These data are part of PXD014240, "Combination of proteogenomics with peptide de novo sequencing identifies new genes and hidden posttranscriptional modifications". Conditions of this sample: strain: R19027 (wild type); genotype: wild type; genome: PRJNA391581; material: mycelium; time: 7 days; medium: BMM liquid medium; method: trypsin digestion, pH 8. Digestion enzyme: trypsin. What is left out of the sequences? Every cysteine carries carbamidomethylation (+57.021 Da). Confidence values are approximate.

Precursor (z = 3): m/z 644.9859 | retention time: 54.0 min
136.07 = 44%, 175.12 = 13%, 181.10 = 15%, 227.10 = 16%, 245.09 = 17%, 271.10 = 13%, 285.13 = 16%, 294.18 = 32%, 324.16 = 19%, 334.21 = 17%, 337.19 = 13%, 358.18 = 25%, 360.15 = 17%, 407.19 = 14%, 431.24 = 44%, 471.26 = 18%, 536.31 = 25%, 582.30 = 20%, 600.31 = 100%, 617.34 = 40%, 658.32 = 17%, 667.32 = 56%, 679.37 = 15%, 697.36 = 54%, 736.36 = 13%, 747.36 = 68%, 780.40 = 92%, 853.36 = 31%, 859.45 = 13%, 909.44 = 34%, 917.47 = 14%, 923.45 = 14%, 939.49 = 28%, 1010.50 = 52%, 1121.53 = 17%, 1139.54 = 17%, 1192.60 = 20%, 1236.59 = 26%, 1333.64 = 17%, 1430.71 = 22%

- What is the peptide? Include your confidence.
  M[+15.9949]PILEPPETEYSVHFK (confidence 99%)

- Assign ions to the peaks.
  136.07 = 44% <n/a>, 175.12 = 13% <n/a>, 181.10 = 15% <b2-CH4SO>, 227.10 = 16% <EP internal>, 245.09 = 17% <b2>, 271.10 = 13% <n/a>, 285.13 = 16% <HF internal>, 294.18 = 32% <y2>, 324.16 = 19% <n/a>, 334.21 = 17% <n/a>, 337.19 = 13% <n/a>, 358.18 = 25% <b3>, 360.15 = 17% <n/a>, 407.19 = 14% <n/a>, 431.24 = 44% <y3>, 471.26 = 18% <b4>, 536.31 = 25% <b5-CH4SO>, 582.30 = 20% <b5-H2O>, 600.31 = 100% <b5>, 617.34 = 40% <y5>, 658.32 = 17% <y11-H2O^2>, 667.32 = 56% <y11^2>, 679.37 = 15% <n/a>, 697.36 = 54% <b6>, 736.36 = 13% <n/a>, 747.36 = 68% <n/a>, 780.40 = 92% <y6>, 853.36 = 31% <n/a>, 859.45 = 13% <b8-CH4SO>, 909.44 = 34% <y7>, 917.47 = 14% <n/a>, 923.45 = 14% <b8>, 939.49 = 28% <n/a>, 1010.50 = 52% <y8>, 1121.53 = 17% <y9-H2O>, 1139.54 = 17% <y9>, 1192.60 = 20% <n/a>, 1236.59 = 26% <y10>, 1333.64 = 17% <y11>, 1430.71 = 22% <n/a>

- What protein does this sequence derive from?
  ABC transporter domain-containing protein (SMACR_00638, A0A8S8ZE05), residues 502 to 517.

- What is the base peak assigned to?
  Assignment for m/z 600.31: b5, i.e. the first 5 residues (MPILE), charge 1+.

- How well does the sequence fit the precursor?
  That is an error of +1.0 ppm, since the calculated m/z is 644.9852.